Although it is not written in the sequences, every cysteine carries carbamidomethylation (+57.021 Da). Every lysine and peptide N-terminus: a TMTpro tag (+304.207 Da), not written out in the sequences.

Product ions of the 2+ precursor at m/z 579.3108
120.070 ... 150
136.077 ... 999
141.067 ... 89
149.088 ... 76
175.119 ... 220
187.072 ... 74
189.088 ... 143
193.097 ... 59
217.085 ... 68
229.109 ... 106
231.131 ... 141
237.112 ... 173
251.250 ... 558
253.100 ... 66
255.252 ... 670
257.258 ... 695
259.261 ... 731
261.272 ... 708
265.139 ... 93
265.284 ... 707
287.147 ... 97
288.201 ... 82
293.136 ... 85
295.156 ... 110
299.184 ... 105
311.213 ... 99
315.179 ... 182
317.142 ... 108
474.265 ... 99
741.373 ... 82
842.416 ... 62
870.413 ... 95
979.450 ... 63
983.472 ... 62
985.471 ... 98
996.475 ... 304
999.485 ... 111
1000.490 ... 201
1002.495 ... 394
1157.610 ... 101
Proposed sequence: YSEGEIR
Est. probability: 99%
Competing matches: none found
Mods: only the fixed ones
Monoisotopic mass: 1156.6049 Da
Precursor mass error: +1.9 ppm
Matched intensity: 19%
Bond coverage: 4 of 6
Protein's organism: Cricetulus griseus
Interpreted peaks:
136.077 immonium Y
175.119 y1
288.201 y2
474.265 y4
741.373 b4
842.416 a5
870.413 b5
1157.610 precursor

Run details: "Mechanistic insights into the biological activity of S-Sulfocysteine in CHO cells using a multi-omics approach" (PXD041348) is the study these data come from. The sample under study is from Cricetulus griseus. Sample details: run type: fraction series; strain: CHO-K1 GS; material: cells; extract: tryptic peptides, high pH reversed-phase fraction; fraction: fraction 1. Digestion was done with trypsin. Instrument = timsTOF Pro.